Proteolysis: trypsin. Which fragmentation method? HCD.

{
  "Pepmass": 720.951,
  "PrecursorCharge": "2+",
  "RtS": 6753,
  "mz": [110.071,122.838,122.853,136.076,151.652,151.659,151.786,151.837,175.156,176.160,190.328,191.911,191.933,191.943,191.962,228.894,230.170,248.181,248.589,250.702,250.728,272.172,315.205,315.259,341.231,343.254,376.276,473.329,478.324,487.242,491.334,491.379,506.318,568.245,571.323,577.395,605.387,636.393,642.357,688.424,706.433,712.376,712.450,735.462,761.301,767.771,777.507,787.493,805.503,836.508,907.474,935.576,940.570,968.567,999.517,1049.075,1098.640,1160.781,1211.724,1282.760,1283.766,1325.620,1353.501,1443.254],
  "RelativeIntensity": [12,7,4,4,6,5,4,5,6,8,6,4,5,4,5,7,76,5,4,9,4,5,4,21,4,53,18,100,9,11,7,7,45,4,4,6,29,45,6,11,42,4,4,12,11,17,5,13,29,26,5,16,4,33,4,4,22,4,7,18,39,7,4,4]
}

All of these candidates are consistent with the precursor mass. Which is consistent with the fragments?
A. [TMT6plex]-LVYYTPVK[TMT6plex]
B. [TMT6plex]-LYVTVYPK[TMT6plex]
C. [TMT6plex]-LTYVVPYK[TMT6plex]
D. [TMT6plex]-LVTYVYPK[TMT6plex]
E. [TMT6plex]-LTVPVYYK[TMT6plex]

[TMT6plex]-LYVTVYPK[TMT6plex], listed as B. Matched ions (b and y): 5 for A, 13 for B, 7 for C, 9 for D and 3 for E.

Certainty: 0.99
Labelled peaks:
- imm(Y), 136.08
- tag ion, 230.17
- a1, 315.26
- b1, 343.25
- y1, 376.28
- y2, 473.33
- a2, 478.32
- b2, 506.32
- a3, 577.40
- b3, 605.39
- y3, 636.39
- b4-H2O, 688.42
- b4, 706.43
- y4, 735.46
- a5, 777.51
- b5-H2O, 787.49
- b5, 805.50
- y5, 836.51
- y6, 935.58
- a6, 940.57
- b6, 968.57
- y7, 1098.64